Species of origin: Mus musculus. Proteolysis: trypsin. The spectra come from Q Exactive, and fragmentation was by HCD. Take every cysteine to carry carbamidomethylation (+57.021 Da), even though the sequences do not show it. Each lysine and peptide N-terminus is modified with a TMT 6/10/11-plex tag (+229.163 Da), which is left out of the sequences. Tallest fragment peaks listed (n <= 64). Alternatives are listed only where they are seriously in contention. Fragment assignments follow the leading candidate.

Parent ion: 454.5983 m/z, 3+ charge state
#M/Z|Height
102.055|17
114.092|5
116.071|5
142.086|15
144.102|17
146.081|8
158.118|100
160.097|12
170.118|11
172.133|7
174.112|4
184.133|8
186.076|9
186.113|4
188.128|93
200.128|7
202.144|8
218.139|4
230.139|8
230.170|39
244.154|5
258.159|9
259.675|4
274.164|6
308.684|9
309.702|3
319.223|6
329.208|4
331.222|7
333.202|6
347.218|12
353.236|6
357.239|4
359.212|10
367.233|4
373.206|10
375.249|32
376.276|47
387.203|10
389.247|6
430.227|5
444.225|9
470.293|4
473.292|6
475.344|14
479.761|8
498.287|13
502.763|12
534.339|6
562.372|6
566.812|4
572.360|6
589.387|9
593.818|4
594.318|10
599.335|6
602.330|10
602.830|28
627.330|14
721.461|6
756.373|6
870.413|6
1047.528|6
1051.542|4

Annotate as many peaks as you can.
376.276 is y1, 230.170 is intact tag, 102.055 is immonium E, 627.330 is b3-NH3, 475.344 is y2, 498.287 is b2-NH3, 387.203 is b4++, 359.212 is b1, 444.225 is b5++, 258.159 is b2++, 589.387 is y3, 331.222 is a1, 572.360 is y3-NH3, 870.413 is b5-NH3, 756.373 is b4-NH3

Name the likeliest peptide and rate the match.
EREENVK
ID confidence: confident